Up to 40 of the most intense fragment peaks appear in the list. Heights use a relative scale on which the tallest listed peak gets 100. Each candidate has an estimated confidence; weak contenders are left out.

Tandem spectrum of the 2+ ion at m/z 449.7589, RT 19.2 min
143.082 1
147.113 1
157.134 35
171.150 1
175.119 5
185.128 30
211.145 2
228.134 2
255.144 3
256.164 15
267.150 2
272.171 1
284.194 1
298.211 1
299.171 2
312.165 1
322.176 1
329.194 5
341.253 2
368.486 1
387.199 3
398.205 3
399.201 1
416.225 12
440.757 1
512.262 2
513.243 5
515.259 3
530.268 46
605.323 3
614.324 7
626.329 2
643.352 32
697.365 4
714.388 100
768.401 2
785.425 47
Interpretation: LAALNSGPR, very strong, 99%
Molecular formula: C38H67N13O12; Monoisotopic mass: 897.5032 Da; Precursor error: +0.0 ppm; Matched intensity: 92%; Bond coverage: 8 of 8; Measured neutral mass: 897.503 Da
Ions assigned:
ion	m/z
internal-AA	143.082
a2	157.134
y1	175.119
b2	185.128
internal-LN	228.134
y2-NH3	255.144
b3	256.164
y2	272.171
internal-ALN	299.171
y3-NH3	312.165
y6++	322.176
y3	329.194
y4-NH3	399.201
y4	416.225
p-H2O++	440.757
y5-H2O	512.262
y5-NH3	513.243
y5	530.268
y6-NH3	626.329
y6	643.352
y7-NH3	697.365
y7	714.388
y8-NH3	768.401
y8	785.425

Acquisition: The sample material stems from Arabidopsis thaliana. Arabidopsis cell cultures expressing GSrhino-tagged baits; GSrhino affinity pull-down, on-bead tryptic digestion; LC-MS/MS on Q Exactive; NSAF-based filtering against a control AP-MS dataset. Sample details: material: cell suspension culture; extract: GSrhino affinity purification, on-bead digest. Digestion protease: trypsin. The instrument was Q Exactive.